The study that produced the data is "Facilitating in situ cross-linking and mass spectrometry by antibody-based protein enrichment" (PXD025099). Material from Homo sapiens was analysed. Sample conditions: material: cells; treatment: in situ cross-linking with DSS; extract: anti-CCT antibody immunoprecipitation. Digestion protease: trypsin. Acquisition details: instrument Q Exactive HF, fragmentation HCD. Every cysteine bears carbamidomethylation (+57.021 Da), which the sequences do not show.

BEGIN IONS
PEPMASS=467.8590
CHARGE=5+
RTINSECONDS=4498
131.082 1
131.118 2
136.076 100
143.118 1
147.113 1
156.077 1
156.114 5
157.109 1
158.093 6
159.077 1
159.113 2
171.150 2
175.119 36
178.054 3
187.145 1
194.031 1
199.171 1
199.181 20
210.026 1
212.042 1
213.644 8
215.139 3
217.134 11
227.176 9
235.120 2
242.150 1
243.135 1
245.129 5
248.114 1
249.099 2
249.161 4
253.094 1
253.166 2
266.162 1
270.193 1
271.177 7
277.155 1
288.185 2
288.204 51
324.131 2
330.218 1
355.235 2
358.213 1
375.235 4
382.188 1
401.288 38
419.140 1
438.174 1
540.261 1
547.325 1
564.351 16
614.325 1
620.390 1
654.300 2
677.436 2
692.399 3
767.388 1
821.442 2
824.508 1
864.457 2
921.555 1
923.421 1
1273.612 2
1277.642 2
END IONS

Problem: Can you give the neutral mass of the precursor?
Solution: Multiplying (m/z − 1.00728) by 5 gives a neutral mass of 2334.259 Da.

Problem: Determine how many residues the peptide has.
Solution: 19 residues.

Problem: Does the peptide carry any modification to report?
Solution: No modifications to list.

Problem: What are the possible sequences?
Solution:
1. ILQHKDELNADHPFIYIIR	99%

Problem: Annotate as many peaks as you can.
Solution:
  136.076 imm(Y)
  157.109 y1-H2O
  158.093 y1-NH3
  175.119 y1
  199.181 a2
  215.139 EL-CO internal
  217.134 PF-CO internal
  227.176 b2
  235.120 HP internal
  242.150 LQ internal
  243.135 EL internal
  245.129 PF internal
  249.161 IY-CO internal
  253.094 DH internal
  266.162 HK internal
  270.193 y2-H2O
  271.177 y2-NH3
  277.155 IY internal
  288.204 y2
  324.131 ADH internal
  355.235 b3
  358.213 PFI internal
  382.188 HPF internal
  401.288 y3
  438.174 NADH internal
  547.325 y4-NH3
  564.351 y4
  614.325 y10-NH3^2
  620.390 b5
  677.436 y5
  824.508 y6
  864.457 b7
  921.555 y7
  1277.642 b11

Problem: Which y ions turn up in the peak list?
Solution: y1, y2, y3, y4, y5, y6 and y7.

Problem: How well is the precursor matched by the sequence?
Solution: The mass error is +4.3 ppm, as the calculated m/z is 467.8570.